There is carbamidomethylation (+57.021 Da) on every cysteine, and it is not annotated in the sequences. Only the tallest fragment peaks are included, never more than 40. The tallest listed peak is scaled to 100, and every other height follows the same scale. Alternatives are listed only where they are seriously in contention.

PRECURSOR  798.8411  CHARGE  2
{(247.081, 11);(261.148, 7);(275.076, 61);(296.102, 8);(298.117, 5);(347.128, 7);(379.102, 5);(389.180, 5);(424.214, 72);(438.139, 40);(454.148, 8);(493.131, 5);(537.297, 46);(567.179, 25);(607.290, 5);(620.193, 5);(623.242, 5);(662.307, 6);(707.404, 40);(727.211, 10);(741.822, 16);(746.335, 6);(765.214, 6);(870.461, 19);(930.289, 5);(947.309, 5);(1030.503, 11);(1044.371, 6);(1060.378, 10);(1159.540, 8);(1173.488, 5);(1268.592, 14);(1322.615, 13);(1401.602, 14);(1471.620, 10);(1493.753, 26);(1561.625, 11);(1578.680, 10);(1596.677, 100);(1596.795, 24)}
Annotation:
* 424.214 = y3
* 537.297 = y4
* 707.404 = y6
* 870.461 = y7
* 1030.503 = y8
* 1159.540 = y9
* 1322.615 = y10
* 741.822 = y11^2
* 275.076 = b2
* 438.139 = b3
* 567.179 = b4
* 727.211 = b5
* 947.309 = b7
* 1060.378 = b8
* 1173.488 = b9
* 930.289 = b7-NH3
* 247.081 = a2
* 1596.677 = parent
Leading candidate: NCYECYGIIYNK
Posterior probability: 0.99
Runners-up: none found
PTMs: only the fixed ones; Chemical formula: C70H101N17O22S2; Intensity explained: 71%; Bonds covered: 9 of 11; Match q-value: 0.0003; Cleavage: one end was not made by the enzyme

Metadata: Protease for the digest: trypsin.